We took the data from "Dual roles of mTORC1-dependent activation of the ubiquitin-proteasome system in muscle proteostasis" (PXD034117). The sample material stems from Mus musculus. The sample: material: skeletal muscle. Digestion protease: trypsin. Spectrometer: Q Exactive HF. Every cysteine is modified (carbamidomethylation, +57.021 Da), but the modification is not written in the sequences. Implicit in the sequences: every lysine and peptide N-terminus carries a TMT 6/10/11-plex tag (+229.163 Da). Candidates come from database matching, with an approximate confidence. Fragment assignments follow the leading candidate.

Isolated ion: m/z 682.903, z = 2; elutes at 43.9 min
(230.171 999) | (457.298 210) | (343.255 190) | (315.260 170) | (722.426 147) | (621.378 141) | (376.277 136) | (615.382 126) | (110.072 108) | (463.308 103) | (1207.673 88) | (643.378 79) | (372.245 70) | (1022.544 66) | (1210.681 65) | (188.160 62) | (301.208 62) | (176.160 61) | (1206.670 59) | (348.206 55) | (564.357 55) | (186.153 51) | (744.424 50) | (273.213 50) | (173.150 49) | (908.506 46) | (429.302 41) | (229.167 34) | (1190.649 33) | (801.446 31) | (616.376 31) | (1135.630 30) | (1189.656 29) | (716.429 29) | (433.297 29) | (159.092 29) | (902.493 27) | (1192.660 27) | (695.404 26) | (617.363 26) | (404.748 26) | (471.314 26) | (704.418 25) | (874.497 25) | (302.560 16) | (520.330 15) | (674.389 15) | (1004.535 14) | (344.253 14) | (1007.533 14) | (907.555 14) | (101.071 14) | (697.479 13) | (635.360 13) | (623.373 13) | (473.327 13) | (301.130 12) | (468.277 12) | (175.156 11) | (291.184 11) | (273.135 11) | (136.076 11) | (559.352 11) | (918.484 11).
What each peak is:
376.28 y1 +K
463.31 y2 +S
564.36 y3 +T
621.38 y4 +G
722.43 y5 +T
908.51 y6 +W
1022.54 y7 +N
343.26 b1 +L
457.30 b2 +N
643.38 b3 +W
744.42 b4 +T
801.45 b5 +G
902.49 b6 +T
704.42 y5-H2O
1004.54 y7-H2O
315.26 a1
429.30 a2
615.38 a3
716.43 a4
874.50 a6
674.39 p-NH3++
273.14 internal NW-CO
301.13 internal NW
159.09 W immonium
230.17 whole tag
Putative peptide: LNWTGTSK (prob. 0.99)
PTMs: only the fixed ones
Monoisotopic mass: 1363.7865 Da
Explained intensity: 68%
Bonds covered: 7 of 7
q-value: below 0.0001
Protein: Activator of 90 kDa heat shock protein ATPase homolog 1 (Ahsa1, Q8BK64)
Location: 87-94
Order not fixed by the main ion series: none